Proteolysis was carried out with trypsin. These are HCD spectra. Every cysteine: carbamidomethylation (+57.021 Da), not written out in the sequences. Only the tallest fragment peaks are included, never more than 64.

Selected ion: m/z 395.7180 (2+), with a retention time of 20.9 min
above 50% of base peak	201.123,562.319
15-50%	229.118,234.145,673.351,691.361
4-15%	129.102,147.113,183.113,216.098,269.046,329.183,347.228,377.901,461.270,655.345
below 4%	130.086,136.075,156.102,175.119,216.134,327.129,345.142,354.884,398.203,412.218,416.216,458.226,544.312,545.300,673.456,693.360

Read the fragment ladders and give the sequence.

Precursor at m/z 395.7180 and 2+, hence neutral mass 789.421 Da.

y ions read from the C-terminal end; the starting point is water plus a proton (19.018):
y1 147.113: +128.095 = K
y2 234.145: +87.032 = S
y3 347.228: +113.083 = L/I
y4 461.270: +114.042 = N
y5 562.319: +101.049 = T
y6 691.361: +129.042 = E
From the last y ion to the whole peptide (MH+): 99.07 = V

So the match is VETNISK, and its mass works out to 789.423 Da. Note that the steps do not separate L from I.

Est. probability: 0.99
Interpreted peaks: 562.319 -> y5; 201.123 -> a2; 229.118 -> b2; 691.361 -> y6; 673.351 -> y6-H2O; 234.145 -> y2; 216.098 -> internal TN; 129.102 -> y1-H2O; 347.228 -> y3; 147.113 -> y1; 329.183 -> internal TNI; 461.270 -> y4; 216.134 -> y2-H2O; 544.312 -> y5-H2O; 327.129 -> internal ETN-H2O; 130.086 -> y1-NH3; 416.216 -> internal TNIS; 345.142 -> internal ETN; 458.226 -> internal ETNI